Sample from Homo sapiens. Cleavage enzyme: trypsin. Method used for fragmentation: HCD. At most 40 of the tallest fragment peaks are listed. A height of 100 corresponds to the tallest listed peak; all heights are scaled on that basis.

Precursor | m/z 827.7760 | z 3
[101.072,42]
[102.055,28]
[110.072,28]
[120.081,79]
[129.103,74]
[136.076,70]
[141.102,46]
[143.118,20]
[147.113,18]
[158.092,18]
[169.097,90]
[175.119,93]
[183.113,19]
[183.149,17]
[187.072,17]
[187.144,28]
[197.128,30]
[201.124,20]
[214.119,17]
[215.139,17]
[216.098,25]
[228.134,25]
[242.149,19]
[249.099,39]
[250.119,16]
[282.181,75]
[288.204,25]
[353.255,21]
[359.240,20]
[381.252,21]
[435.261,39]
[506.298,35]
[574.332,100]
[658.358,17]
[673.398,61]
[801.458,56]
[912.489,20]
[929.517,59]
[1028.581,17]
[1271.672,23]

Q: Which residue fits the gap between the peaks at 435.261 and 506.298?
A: gap=71.037; residue=alanine (A); residue mass=71.037

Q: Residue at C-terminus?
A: It is arginine (R).

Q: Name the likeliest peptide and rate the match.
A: [-17.0265]-QLIPALVNYSQGGEVQQVSQAIR - secure

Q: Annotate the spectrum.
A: 175.119 -> y1, 288.204 -> y2, 359.240 -> y3, 574.332 -> y5, 673.398 -> y6, 801.458 -> y7, 929.517 -> y8, 1028.581 -> y9, 1271.672 -> y12, 435.261 -> b4, 506.298 -> b5, 158.092 -> y1-NH3, 912.489 -> y8-NH3, 197.128 -> a2, 141.102 -> int(PA-CO), 169.097 -> int(PA), 187.072 -> int(GE), 214.119 -> int(VN), 216.098 -> int(SQ), 228.134 -> int(VQ), 282.181 -> int(IPA), 381.252 -> int(PALV), 658.358 -> int(PALVNY), 101.072 -> immonium Q, 102.055 -> immonium E, 136.076 -> immonium Y

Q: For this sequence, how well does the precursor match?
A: The m/z should be 827.7747 in theory, so the error is +1.5 ppm.